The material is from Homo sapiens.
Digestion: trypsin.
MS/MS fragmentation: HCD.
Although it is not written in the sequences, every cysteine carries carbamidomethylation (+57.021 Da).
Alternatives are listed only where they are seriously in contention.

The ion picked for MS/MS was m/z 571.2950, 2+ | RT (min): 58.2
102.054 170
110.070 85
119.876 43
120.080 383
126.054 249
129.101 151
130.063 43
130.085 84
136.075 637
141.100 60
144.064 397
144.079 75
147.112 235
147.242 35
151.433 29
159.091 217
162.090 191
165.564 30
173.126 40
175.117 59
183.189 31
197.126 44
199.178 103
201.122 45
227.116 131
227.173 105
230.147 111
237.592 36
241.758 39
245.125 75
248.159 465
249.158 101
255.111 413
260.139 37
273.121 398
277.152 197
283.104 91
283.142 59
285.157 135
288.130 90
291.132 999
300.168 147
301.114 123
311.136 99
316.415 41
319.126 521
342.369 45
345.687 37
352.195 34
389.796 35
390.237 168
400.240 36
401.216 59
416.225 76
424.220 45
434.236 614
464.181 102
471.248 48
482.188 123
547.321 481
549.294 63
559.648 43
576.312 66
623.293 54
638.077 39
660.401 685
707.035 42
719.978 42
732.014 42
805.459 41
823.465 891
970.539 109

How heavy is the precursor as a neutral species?
Evaluating 2 × (m/z − 1.00728) gives 1140.575 Da.

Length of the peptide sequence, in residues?
8 residues in total.

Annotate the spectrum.
147.11 y1; 248.16 y2; 434.24 y3; 547.32 y4; 660.40 y5; 823.47 y6; 970.54 y7; 319.13 b2; 482.19 b3; 129.10 y1-18; 130.09 y1-17; 230.15 y2-18; 416.23 y3-18; 805.46 y6-18; 301.11 b2-18; 464.18 b3-18; 144.06 a1; 291.13 a2; 199.18 IL-28 internal; 227.17 IL internal; 249.16 YI-28 internal; 260.14 WT-28 internal; 277.15 YI internal; 283.14 FY-28 internal; 288.13 WT internal; 300.17 LW internal; 311.14 FY internal; 390.24 YIL internal; 401.22 LWT internal; 424.22 FYI internal; 576.31 YILW internal; 102.05 Imm-E; 120.08 Imm-F; 136.08 Imm-Y; 159.09 Imm-W

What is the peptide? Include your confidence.
(+42.01)-EFYILWTK
Probability correct: 90%

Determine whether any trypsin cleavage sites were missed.
None present.

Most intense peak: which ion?
m/z 291.132 is assigned as a2, that is, the first 2 residues (EF), charge 1+, minus CO.

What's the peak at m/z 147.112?
Peak at m/z 147.112, assigned y1: the last residue (K), charge 1+.